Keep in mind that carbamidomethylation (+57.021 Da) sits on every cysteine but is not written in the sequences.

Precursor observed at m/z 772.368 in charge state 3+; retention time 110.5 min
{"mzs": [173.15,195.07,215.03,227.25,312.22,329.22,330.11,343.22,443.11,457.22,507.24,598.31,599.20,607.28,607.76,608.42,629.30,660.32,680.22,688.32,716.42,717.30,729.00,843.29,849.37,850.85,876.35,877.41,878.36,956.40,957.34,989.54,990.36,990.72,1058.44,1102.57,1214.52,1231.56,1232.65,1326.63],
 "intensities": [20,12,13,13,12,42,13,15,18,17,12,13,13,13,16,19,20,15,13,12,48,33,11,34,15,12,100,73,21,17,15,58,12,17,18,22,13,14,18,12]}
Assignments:
- 329.22: y(3) +PGR
- 629.30: y(5) +WN
- 716.42: y(6) +S
- 876.35: y(7) +C
- 989.54: y(8) +I
- 1102.57: y(9) +I
- 1231.56: y(10) +E
- 680.22: y(11)++ +K
- 1058.44: y(17)++
- 843.29: b(7)
- 956.40: b(8) +L
- 1326.63: b(11) +KEI
- 215.03: y(2)-NH3
- 312.22: y(3)-NH3
- 1214.52: y(10)-NH3
- 343.22: b(3)-H2O
- 598.31: b(10)-H2O++
- 173.15: a(2)
- 443.11: y(4) or b(11)+++
- 607.28: b(10)++ or y(10)-H2O++
- 877.41: y(7) iso1
- 990.36: y(8) iso1
Peptide matches:
1. LSCETHDLKEIICSWNPGR - 0.99
Elemental formula: C98H155N29O32S2
Matched intensity: 68%
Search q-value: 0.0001
From protein: Leukemia inhibitory factor receptor (Lifr, P42703)
Residues: 334-352
Protein's organism: Mus musculus
Observed mass: 2314.082 Da

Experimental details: Taxon: Mus musculus. Enzyme used for proteolysis: trypsin. Fragments were measured at unit resolution, so match them within 0.5 m/z.